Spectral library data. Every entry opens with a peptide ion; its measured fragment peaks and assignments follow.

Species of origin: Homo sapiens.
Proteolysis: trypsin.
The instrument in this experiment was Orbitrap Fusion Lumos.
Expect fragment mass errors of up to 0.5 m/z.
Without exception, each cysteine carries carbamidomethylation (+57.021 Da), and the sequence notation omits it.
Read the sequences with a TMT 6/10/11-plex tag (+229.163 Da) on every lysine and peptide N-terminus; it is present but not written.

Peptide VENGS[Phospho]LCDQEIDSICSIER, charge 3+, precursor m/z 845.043
x = 244.2 h = 1
x = 276.2 h = 2
x = 287.2 h = 1
x = 298.1 h = 2
x = 304.1 h = 11 id = y_2
x = 305.2 h = 3
x = 329.4 h = 2
x = 343.6 h = 1
x = 367.1 h = 1
x = 373.1 h = 3
x = 384.2 h = 1
x = 404.2 h = 3
x = 406.4 h = 1
x = 415.2 h = 1
x = 417.5 h = 6
x = 457.2 h = 2
x = 458.3 h = 4 id = b_2
x = 476.3 h = 2
x = 486.2 h = 5
x = 504.3 h = 27 id = y_4
x = 505.4 h = 8 id = y_4 13C
x = 535.5 h = 2
x = 544.2 h = 2
x = 547.1 h = 6
x = 555.4 h = 4
x = 572.3 h = 3 id = b_3
x = 599.6 h = 3
x = 608.0 h = 10 id = b_9-H3PO4++
x = 646.4 h = 5 id = y_5-H2O
x = 657.1 h = 6
x = 658.5 h = 5
x = 664.3 h = 81 id = y_5
x = 665.4 h = 24 id = y_5 13C
x = 672.3 h = 21 id = b_10-H3PO4++
x = 673.0 h = 21
x = 712.8 h = 16
x = 720.6 h = 11
x = 721.4 h = 69 id = b_10++
x = 722.1 h = 54
x = 729.2 h = 25 id = b_11-H3PO4++
x = 763.3 h = 13
x = 778.0 h = 100 id = b_11++
x = 800.8 h = 22
x = 821.2 h = 22
x = 826.1 h = 44
x = 827.4 h = 78
x = 830.2 h = 19 id = b_13-H3PO4++
x = 832.6 h = 17
x = 864.4 h = 24 id = y_7
x = 870.3 h = 27 id = b_13-H2O++ or b_13-NH3++
x = 879.6 h = 17
x = 926.4 h = 33 id = b_14-H2O++
x = 927.1 h = 42
x = 935.9 h = 12 id = b_14++
x = 961.4 h = 5 id = y_8-H2O
x = 962.5 h = 6 id = y_8-NH3
x = 979.4 h = 45 id = y_8
x = 980.5 h = 27 id = y_8 13C
x = 1014.1 h = 4
x = 1015.4 h = 5 id = b_15++
x = 1016.0 h = 6
x = 1069.4 h = 8 id = b_7
x = 1070.5 h = 6 id = b_7 13C
x = 1074.3 h = 5
x = 1075.6 h = 3
x = 1092.5 h = 15 id = y_9
x = 1093.7 h = 10 id = y_9 13C
x = 1106.9 h = 26
x = 1131.8 h = 3
x = 1180.1 h = 4 id = b_18++
x = 1181.0 h = 1
x = 1184.4 h = 4 id = b_8
x = 1185.4 h = 3 id = b_8 13C
x = 1203.6 h = 1
x = 1215.6 h = 2
x = 1221.5 h = 5 id = y_10
x = 1222.5 h = 2 id = y_10 13C
x = 1267.2 h = 2
x = 1268.1 h = 1
x = 1312.4 h = 4
x = 1313.4 h = 5
x = 1441.5 h = 6 id = b_10
x = 1442.5 h = 7
x = 1465.5 h = 1
x = 1554.6 h = 4 id = b_11
x = 1555.3 h = 3
x = 1669.5 h = 1
How sure: very strong, 99%

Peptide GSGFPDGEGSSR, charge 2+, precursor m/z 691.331
x = 230.2 h = 3
x = 245.3 h = 1
x = 287.2 h = 3 id = b_1
x = 346.2 h = 2
x = 371.1 h = 1
x = 374.3 h = 3 id = b_2
x = 388.2 h = 2
x = 389.2 h = 2
x = 406.3 h = 22 id = y_4
x = 431.2 h = 5 id = b_3
x = 550.5 h = 10
x = 557.3 h = 2
x = 574.3 h = 2 id = y_6-H2O
x = 575.3 h = 3 id = y_6-NH3
x = 578.4 h = 27 id = b_4
x = 592.4 h = 100 id = y_6
x = 593.4 h = 4 id = y_6 13C
x = 658.7 h = 10
x = 667.4 h = 2
x = 670.4 h = 3
x = 672.2 h = 2
x = 673.4 h = 8
x = 675.1 h = 3
x = 682.4 h = 23 id = precursor-H2O++
x = 718.6 h = 2
x = 744.4 h = 1
x = 772.5 h = 1 id = b_6-H2O
x = 787.3 h = 1
x = 789.2 h = 1
x = 789.8 h = 2
x = 790.5 h = 92 id = b_6
x = 791.6 h = 3 id = b_6 13C
x = 804.6 h = 12 id = y_8
x = 847.4 h = 2 id = b_7
x = 948.4 h = 2
x = 951.6 h = 2 id = y_9
x = 976.5 h = 18 id = b_8
x = 1008.5 h = 3 id = y_10
x = 1033.5 h = 2 id = b_9
x = 1095.7 h = 2
x = 1120.3 h = 2
x = 1152.5 h = 3
x = 1207.5 h = 3 id = b_11
x = 1209.4 h = 1
x = 1223.4 h = 2
x = 1224.4 h = 3
x = 1225.5 h = 5
x = 1226.6 h = 7
x = 1227.7 h = 4
How sure: very strong, 99%